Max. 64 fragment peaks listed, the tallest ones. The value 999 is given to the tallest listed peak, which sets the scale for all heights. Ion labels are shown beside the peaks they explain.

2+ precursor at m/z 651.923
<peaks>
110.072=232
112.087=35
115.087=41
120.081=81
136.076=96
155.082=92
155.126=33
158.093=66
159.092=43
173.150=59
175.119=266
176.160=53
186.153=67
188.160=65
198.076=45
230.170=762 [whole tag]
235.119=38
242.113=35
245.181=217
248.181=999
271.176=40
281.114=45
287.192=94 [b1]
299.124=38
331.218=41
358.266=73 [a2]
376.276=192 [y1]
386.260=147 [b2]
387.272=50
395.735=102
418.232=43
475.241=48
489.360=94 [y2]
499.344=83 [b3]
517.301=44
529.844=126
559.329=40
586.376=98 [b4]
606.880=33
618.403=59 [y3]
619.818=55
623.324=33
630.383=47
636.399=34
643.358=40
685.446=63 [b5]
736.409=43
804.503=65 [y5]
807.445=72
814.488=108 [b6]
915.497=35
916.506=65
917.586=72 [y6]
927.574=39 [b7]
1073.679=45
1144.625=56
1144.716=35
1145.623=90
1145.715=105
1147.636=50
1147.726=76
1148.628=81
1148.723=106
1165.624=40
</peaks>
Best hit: (+229.16)-GVLSVELK(+229.16)
Certainty: 99%
Not ruled out: none
Calculated mass: 1301.8324 Da | Cleavages seen: 7 of 7 | Neutral mass: 1301.831 Da | Residues the ladder does not order: none

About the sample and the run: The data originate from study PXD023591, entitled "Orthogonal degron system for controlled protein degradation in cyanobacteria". Taxonomy: Synechococcus elongatus PCC 7942 = FACHB-805. Experimental condition: strain: PCC 7942; method: TMT labelling, nanoLC-MS/MS Q Exactive HF-X, HCD DDA; mixed conditions: uninduced, 2 h induced, 4 h induced degron system (3 replicates each). enzyme=trypsin.